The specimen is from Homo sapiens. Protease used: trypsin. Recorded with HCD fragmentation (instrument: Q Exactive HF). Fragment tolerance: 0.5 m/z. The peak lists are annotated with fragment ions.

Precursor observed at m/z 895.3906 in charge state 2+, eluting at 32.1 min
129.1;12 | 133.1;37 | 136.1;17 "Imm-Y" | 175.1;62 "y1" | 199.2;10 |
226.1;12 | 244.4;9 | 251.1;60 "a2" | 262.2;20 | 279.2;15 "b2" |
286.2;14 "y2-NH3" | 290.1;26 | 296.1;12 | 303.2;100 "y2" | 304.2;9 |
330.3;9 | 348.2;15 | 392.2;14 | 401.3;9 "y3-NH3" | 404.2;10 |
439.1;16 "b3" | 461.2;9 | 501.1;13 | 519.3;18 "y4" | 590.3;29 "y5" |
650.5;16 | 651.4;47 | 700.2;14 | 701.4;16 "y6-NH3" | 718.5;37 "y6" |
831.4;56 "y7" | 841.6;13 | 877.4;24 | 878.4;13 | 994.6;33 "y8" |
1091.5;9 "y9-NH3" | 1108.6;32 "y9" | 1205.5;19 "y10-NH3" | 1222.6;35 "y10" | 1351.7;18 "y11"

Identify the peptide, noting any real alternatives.
1) DYC[Carbamidomethyl]ENNYIQATDKR - firm

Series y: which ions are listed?
y1, y2, y4, y5, y6, y7, y8, y9, y10 and y11.

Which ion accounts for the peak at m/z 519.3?
m/z: 519.3 | Ion: y4 | Description: the last 4 residues (TDKR), charge 1+

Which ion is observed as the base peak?
What appears at m/z 303.2 is y2, namely the last 2 residues (KR), charge 1+.

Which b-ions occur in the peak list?
b2 and b3.